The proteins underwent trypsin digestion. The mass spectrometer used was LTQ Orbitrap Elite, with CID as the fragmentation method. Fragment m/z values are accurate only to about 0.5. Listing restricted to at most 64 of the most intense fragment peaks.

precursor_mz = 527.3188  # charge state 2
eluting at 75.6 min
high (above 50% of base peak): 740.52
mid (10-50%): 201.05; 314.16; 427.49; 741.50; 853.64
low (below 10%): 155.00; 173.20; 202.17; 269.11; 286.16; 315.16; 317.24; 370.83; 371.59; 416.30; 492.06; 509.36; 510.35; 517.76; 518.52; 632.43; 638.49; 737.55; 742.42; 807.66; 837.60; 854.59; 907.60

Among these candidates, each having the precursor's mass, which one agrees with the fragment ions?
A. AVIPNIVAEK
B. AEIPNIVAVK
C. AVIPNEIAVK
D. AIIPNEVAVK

Candidate B, AEIPNIVAVK. Matched b and y ions stand at 2 for A, 12 for B, 4 for C and 7 for D.

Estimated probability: 99%
Assigned peaks:
173.20	a2
201.05	b2
286.16	a3
314.16	b3
317.24	y3
370.83	y7 2+
416.30	y4
427.49	y8 2+
518.52	precursor-H2O 2+
740.52	y7
741.50	y7 iso1
853.64	y8
854.59	y8 iso1
907.60	b9